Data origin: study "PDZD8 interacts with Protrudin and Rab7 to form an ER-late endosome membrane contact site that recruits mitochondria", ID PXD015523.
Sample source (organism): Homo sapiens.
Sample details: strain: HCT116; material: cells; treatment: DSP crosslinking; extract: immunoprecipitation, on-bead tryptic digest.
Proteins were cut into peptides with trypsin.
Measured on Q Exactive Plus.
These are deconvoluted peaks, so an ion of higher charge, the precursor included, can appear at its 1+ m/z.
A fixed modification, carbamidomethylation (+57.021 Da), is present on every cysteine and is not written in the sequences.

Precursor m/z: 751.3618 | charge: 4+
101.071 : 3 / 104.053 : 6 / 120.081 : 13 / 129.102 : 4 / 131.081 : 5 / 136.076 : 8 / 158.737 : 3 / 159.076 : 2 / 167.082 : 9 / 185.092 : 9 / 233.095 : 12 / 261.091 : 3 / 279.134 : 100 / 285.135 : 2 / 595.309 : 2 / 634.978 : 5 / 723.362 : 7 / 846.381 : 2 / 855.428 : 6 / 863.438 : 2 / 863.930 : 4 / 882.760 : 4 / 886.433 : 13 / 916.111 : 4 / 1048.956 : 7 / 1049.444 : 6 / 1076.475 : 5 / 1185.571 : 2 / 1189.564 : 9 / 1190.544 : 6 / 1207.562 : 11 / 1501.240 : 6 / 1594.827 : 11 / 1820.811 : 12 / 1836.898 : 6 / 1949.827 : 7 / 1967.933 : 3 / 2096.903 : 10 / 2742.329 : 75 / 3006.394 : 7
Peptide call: EMPFKINQEEQRPVQMMYQEATFK (0.90)
Theoretical neutral mass: 3001.4136 Da | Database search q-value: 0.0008 | Source protein: Serpin B9 (SERPINB9, P50453) | Position in protein: 182-205 | Species: Homo sapiens | Observed mass: 3001.418 Da | Order not fixed by the main ion series: E1-M2, P3-K5, I6-V14, Q15-M17, A21-K24
Annotated peaks: 101.071 (imm Q) | 104.053 (imm M) | 120.081 (imm F) | 129.102 (y1-H2O) | 136.076 (imm Y) | 233.095 (a2) | 261.091 (b2) | 595.309 (y5) | 723.362 (y6) | 846.381 (b20^3) | 855.428 (b14-NH3^2) | 863.930 (b14^2) | 886.433 (y7) | 1185.571 (y19^2) | 1836.898 (b15-H2O) | 1967.933 (b16-H2O) | 2742.329 (y22)